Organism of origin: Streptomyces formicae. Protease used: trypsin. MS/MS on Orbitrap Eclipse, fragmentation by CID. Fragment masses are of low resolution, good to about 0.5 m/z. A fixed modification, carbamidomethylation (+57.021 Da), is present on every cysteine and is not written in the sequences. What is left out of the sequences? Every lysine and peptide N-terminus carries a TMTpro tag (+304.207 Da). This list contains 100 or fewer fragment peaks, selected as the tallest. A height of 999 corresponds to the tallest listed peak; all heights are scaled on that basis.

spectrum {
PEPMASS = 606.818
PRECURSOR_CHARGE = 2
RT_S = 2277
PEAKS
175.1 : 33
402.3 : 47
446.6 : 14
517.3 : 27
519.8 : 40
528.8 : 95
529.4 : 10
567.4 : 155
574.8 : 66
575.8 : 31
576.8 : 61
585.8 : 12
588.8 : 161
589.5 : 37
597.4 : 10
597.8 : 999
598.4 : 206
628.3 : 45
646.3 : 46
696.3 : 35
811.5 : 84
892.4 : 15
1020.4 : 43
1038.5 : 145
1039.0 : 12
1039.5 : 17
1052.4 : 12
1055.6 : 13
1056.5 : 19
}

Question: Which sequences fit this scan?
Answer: FDEDARR
Reliability: 98%

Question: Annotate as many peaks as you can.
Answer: 597.8 = p-H2O++, 567.4 = b2+, 1038.5 = b6+, 811.5 = b4+, 402.3 = y3+, 646.3 = y5+, 628.3 = y5-H2O+, 1020.4 = b6-H2O+, 519.8 = b6++, 696.3 = b3+, 175.1 = y1+, 517.3 = y4+

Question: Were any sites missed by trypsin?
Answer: Yes, 1; the enzyme did not cut after R6.

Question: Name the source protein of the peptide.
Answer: Chaperonin GroEL (groEL, A0A291QDT9), residues 7 to 13; the same sequence is also encoded elsewhere (other genes: 1).

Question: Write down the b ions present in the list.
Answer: b2, b3, b4 and b6.

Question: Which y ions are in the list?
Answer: y1, y3, y4 and y5.